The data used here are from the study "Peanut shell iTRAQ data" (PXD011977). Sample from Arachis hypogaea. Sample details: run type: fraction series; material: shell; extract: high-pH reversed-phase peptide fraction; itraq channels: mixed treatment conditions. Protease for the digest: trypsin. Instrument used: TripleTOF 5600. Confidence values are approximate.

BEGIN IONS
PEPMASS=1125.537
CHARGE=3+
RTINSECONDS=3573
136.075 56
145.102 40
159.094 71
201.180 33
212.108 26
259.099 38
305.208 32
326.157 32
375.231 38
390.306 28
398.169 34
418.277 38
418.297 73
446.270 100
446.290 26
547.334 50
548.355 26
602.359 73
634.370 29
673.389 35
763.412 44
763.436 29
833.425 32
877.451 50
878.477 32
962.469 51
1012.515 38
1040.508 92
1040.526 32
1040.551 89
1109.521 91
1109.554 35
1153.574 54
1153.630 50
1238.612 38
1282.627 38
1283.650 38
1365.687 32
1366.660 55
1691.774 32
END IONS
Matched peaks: [(375.231, "y3+"), (446.270, "y4+"), (602.359, "y6+"), (673.389, "y7+"), (833.425, "y8+"), (962.469, "y9+"), (1109.554, "y10+"), (1366.660, "y12+"), (1691.774, "y15+"), (418.297, "b1+"), (547.334, "b2+"), (634.370, "b3+"), (763.412, "b4+"), (877.451, "b6+"), (1040.526, "b7+"), (1282.627, "b9+"), (1365.687, "b10-H2O+"), (390.306, "a1+"), (1012.515, "a7+"), (136.075, "imm(Y)"), (159.094, "imm(W)"), (305.208, "tag ion")]
Peptide matches:
* (+304.21)-IESEGGYIETWNPNNQEFEC(+57.02)AGVALSR 0.50
* (+304.21)-LESEGGYIETWNPNNQEFEC(+57.02)AGVALSR 0.50
These differ only by I and L, which have the same mass.
Precursor neutral mass: 3373.589 Da